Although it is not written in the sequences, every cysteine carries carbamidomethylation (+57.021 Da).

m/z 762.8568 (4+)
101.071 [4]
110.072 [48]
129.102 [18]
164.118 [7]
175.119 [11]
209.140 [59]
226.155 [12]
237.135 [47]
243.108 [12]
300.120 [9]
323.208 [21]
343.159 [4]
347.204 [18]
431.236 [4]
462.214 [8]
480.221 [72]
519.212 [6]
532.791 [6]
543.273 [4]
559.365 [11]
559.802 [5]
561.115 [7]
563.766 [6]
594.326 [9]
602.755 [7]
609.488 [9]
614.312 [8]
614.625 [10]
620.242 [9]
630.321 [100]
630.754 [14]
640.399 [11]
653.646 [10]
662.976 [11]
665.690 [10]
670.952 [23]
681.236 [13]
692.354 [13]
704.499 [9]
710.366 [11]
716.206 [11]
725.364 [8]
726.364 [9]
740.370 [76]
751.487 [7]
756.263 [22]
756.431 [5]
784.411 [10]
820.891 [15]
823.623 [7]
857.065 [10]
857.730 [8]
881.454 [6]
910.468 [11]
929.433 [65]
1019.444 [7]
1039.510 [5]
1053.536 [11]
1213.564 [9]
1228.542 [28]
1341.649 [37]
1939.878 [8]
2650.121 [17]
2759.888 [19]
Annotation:
| m/z | ion |
|---|---|
| 110.072 | imm. H |
| 175.119 | y1 |
| 209.140 | a2 |
| 226.155 | internal-PK |
| 237.135 | b2 |
| 300.120 | internal-PSD |
| 323.208 | internal-PPK |
| 343.159 | internal-VGAD |
| 347.204 | y3 |
| 462.214 | b5-H2O |
| 480.221 | b5 |
| 630.321 | y6 |
| 784.411 | b8-H2O |
| 857.065 | y24+++ |
| 929.433 | y9 |
| 1228.542 | y12 |
Peptide candidates:
1) HVGADPPKPSEHSEHSKPSDPSDPADATR	90%
Modified residues: none | Molecular formula: C127H194N40O48 | Theoretical neutral mass: 3047.3969 Da | Precursor error: +0.4 ppm | Matched intensity: 48% | Bonds covered: 7 of 28 | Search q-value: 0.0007 | Measured neutral mass: 3047.398 Da | Order not shown by the fragments: H1-V2, G3-D5, P6-K17, P18-D20, P21-D23, P24-D26, A27-T28

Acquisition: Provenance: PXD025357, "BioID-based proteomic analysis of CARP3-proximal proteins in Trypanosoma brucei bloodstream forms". Sampled organism(s): Trypanosoma brucei. Sample conditions: material: cells; time: bloodstream form. Protein digestion was performed with trypsin. The mass spectrometer was Q Exactive. The peak lists were processed by MaxQuant, which moves fragments of known charge to their 1+ m/z.